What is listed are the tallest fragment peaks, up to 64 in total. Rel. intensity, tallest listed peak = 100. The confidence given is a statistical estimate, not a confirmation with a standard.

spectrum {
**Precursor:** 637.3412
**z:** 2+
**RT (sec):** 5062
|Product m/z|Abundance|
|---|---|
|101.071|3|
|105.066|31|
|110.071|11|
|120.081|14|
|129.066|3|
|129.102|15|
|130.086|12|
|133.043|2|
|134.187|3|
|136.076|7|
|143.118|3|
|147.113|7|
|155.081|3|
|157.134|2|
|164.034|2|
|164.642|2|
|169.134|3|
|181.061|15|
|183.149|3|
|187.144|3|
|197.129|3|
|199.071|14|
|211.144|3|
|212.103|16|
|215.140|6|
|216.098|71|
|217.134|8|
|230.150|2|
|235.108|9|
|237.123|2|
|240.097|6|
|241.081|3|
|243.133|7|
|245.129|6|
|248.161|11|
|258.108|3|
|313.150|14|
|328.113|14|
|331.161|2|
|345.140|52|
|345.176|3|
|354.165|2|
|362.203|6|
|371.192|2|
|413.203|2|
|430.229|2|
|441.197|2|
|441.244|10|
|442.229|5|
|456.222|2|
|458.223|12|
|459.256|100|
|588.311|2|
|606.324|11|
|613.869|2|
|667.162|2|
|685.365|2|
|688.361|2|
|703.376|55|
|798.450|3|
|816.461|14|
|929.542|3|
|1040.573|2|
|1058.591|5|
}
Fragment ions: 101.07 -> imm(Q); 120.08 -> imm(F); 129.10 -> y1-H2O; 130.09 -> y1-NH3; 147.11 -> y1; 183.15 -> internal IP-CO; 199.07 -> b2-NH3; 211.14 -> internal IP; 212.10 -> internal PN; 215.14 -> internal EI-CO; 216.10 -> b2; 217.13 -> internal PF-CO; 230.15 -> y2-H2O; 240.10 -> internal QE-H2O; 243.13 -> internal EI; 245.13 -> internal PF; 248.16 -> y2; 258.11 -> internal QE; 313.15 -> internal PNT; 328.11 -> b3-NH3; 345.14 -> b3; 345.18 -> y3-NH3; 362.20 -> y3; 371.19 -> internal QEI; 430.23 -> a4; 441.20 -> b4-NH3; 441.24 -> y4-H2O; 442.23 -> y4-NH3; 456.22 -> internal PFPN; 458.22 -> b4; 459.26 -> y4; 588.31 -> y5-H2O; 606.32 -> y5; 685.37 -> y6-H2O; 703.38 -> y6; 798.45 -> y7-H2O; 816.46 -> y7; 929.54 -> y8; 1040.57 -> y9-H2O; 1058.59 -> y9
Peptide: SQEIIPFPNTK
Assignment confidence: 0.99
Lower-ranked matches: none
Modified residues: none; Molecular formula: C58H92N14O18; Explained intensity: 81%; Bonds covered: 9 of 10; Source protein: Tyrosyl-DNA phosphodiesterase 2 (Tdp2, Q9JJX7); Location: 203-213; Organism: Mus musculus; Precursor neutral mass: 1272.668 Da; Residues the ladder does not order: S1-Q2

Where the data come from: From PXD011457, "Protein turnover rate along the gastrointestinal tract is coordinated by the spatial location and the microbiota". Sample source (organism): Mus musculus. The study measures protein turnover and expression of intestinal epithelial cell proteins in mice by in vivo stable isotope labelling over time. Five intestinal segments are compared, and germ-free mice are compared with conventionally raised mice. Conditions of this sample: fraction: SAX fraction pH 11. The proteins underwent trypsin digestion. These are HCD spectra.